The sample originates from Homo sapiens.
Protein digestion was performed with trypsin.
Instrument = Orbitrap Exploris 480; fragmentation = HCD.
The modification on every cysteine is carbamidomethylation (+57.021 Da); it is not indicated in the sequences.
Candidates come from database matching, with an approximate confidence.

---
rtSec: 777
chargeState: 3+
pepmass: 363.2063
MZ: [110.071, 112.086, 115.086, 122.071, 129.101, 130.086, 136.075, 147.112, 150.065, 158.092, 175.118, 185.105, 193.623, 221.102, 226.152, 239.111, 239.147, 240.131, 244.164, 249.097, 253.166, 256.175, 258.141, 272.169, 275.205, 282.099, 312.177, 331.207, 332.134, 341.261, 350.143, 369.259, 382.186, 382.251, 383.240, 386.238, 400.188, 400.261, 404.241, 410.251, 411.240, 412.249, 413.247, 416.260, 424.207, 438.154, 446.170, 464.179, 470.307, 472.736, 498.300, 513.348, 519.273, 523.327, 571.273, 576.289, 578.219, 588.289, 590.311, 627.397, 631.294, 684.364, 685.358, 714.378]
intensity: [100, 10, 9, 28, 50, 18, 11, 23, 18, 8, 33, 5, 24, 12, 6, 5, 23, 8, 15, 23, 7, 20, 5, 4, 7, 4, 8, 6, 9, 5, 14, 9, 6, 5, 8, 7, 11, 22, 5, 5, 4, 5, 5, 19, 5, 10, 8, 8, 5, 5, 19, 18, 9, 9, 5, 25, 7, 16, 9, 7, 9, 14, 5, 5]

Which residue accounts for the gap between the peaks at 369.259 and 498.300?
Measured gap 129.041 versus residue mass 129.043: a match to glutamate (E).

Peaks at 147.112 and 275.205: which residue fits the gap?
A difference of 128.093 is observed; it matches lysine (K), residue mass 128.095.

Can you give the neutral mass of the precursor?
Take the m/z, subtract 1.00728, multiply what remains by 3, and you get 1086.597 Da.

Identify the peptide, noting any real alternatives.
1. VRIEADEKK (confidence 99%)

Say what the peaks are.
112.086 (immonium R-NH3); 129.101 (y1-H2O); 130.086 (y1-NH3); 147.112 (y1); 193.623 (y3-H2O 2+); 239.147 (b2-NH3); 256.175 (b2); 275.205 (y2); 341.261 (a3); 369.259 (b3); 386.238 (y3-H2O); 470.307 (a4); 498.300 (b4); 519.273 (y4); 590.311 (y5); 684.364 (b6)

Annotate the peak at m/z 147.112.
m/z 147.112 is y1: the last residue (K), charge 1+.

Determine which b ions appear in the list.
b2, b3, b4 and b6.

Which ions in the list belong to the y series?
y1, y2, y4 and y5.

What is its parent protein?
Centromere protein F (CENPF, P49454), residues 2126 to 2134.